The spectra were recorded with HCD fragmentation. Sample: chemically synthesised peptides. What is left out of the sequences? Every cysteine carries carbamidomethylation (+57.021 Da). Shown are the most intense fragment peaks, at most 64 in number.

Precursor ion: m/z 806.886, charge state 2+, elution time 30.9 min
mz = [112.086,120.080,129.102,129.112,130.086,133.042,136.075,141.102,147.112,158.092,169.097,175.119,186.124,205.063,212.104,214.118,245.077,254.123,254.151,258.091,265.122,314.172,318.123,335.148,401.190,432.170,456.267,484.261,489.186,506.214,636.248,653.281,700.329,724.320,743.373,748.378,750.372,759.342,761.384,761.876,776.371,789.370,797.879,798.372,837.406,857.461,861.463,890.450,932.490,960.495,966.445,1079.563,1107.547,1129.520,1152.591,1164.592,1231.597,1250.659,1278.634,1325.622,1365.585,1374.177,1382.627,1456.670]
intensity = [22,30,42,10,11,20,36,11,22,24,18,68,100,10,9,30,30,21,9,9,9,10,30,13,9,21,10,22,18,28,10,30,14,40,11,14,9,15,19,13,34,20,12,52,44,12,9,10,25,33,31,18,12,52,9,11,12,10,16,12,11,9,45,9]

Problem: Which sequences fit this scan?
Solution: NVGGRYELAFGNCR
Conf.: high, 99%
Competing matches: nothing close

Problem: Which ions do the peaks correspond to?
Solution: 186.12 [a2], 175.12 [y1], 798.37 [precursor-17^2+], 1129.52 [y9], 1382.63 [y12-17], 837.41 [y7], 724.32 [y6], 136.08 [imm(Y)], 776.37 [b7], 960.50 [b9], 966.45 [y8], 653.28 [y5], 214.12 [b2], 318.12 [y2-17], 120.08 [imm(F)], 506.21 [y4], 932.49 [a9], 158.09 [y1-17], 112.09 [imm(R-17)], 484.26 [b5], 432.17 [y3-17], 133.04 [imm(C(cam))], 489.19 [y4-17], 1079.56 [a10], 1278.63 [b12], 759.34 [b7-17], 700.33 [y12^2+], 748.38 [a7], 335.15 [y2], 1325.62 [y11-17], 797.88 [precursor-18^2+], 1107.55 [b10], 1164.59 [b11], 129.11 [imm(R)], 456.27 [a5], 636.25 [y5-17], 314.17 [int ELA]